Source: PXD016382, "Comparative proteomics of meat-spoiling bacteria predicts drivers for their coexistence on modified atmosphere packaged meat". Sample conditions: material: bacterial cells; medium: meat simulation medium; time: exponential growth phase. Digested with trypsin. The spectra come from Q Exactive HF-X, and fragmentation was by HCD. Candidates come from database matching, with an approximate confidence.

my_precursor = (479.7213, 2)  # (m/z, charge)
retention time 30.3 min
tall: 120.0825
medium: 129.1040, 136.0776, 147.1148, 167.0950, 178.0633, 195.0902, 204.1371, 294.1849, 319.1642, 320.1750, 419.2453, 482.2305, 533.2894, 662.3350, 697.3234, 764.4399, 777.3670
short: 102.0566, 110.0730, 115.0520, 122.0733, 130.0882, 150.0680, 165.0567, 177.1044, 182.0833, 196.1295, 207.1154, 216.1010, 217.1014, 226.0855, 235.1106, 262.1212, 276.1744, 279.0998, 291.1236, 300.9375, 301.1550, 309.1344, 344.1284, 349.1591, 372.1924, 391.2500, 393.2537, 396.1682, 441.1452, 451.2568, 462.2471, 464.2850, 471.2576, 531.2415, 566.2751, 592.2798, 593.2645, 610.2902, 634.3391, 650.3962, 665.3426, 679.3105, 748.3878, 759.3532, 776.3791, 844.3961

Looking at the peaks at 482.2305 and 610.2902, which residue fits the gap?
A gap of 128.0597 fits glutamine (Q), residue mass 128.0586.

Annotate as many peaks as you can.
b(2)	115.0520
Imm-F	120.0825
y(1)-18	129.1040
y(1)-17	130.0882
Imm-Y	136.0776
y(1)	147.1148
y(2)	204.1371
internal-FS-28	207.1154
internal-SQ	216.1010
internal-FS-18	217.1014
internal-FS	235.1106
b(3)	262.1212
internal-YD	279.0998
y(3)-18	301.1550
y(3)	319.1642
b(4)	349.1591
y(4)	482.2305
y(5)-18	592.2798
y(5)-17	593.2645
y(5)	610.2902
y(6)-18	679.3105
y(6)	697.3234
y(7)	844.3961

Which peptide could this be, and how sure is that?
{"GGFSQYDGK": 0.99}
Probably co-isolated: GHNSVAVFK, 2+, precursor 479.76. Ions: b(2) 195.0902, y(2) 294.1849, b(3) 309.1344, y(3) 393.2537, b(4) 396.1682, b(6) 566.2751, y(6) 650.3962, b(7) 665.3426, y(7) 764.4399